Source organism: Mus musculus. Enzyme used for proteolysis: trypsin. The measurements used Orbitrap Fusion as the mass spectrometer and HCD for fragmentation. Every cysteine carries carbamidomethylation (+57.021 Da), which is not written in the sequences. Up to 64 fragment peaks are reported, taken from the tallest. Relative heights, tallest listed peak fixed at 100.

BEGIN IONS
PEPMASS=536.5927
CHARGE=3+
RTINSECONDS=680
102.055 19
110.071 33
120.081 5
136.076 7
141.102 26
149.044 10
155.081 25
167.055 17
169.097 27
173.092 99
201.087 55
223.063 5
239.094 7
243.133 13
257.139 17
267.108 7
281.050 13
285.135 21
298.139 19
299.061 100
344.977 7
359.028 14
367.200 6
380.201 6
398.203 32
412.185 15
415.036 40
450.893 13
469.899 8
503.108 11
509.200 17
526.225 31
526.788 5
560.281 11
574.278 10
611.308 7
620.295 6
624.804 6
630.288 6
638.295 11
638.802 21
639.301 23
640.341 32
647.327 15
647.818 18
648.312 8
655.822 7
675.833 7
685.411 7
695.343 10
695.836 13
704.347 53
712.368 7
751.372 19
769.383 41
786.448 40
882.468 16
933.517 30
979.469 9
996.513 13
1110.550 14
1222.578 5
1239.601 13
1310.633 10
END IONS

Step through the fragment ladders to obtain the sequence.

Charge 3+ and m/z 536.5927 put the neutral mass of the precursor at 1606.756 Da.

Reading the y ions from the C-terminus, with water plus a proton (19.018) as the start:
y 398.203: +379.185 = an unresolved gap
y 640.341: +242.138 = a gap that may be E + L/I, or K + N (this step gives no order)
y 769.383: +129.042 = E
y 882.468: +113.085 = L/I
y 996.513: +114.045 = N
y 1110.550: +114.037 = N
y 1239.601: +129.051 = E
y 1310.633: +71.032 = A
End of the y ladder to MH+: 297.13 = an unresolved gap

Start at 1.007 (a proton) and follow the b series from the N-terminus:
b2 201.087: +200.080 = a gap that may be A + E (this step gives no order)
b3 298.139: +97.052 = P

Result: <gap 200.080>PAENNLE<gap 242.138><gap 379.185>, incomplete where a mass is shown. Leu and Ile weigh the same, so both are written L.

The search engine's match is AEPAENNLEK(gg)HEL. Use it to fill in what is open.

- AE: calculated 200.080, observed 200.080
- K(gg): calculated 242.138, observed 242.138
- HEL: calculated 379.186, observed 379.185
Peptide mass: 1606.759 Da (calculated).

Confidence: 0.99
Marked peaks: 102.055: E immonium; 110.071: H immonium; 141.102: int(PA-CO); 169.097: int(PA); 173.092: a2; 201.087: b2; 243.133: y2-H2O; 267.108: int(HE); 298.139: b3; 380.201: int(K(gg)H); 398.203: y3; 412.185: int(PAEN); 469.899: y11³⁺; 526.225: int(PAENN); 620.295: y9²⁺; 640.341: y4; 655.822: y10²⁺; 695.343: y11-H2O²⁺; 695.836: y11-NH3²⁺; 704.347: y11²⁺; 751.372: y5-H2O; 769.383: y5; 882.468: y6; 996.513: y7; 1110.550: y8; 1222.578: y9-NH3; 1239.601: y9; 1310.633: y10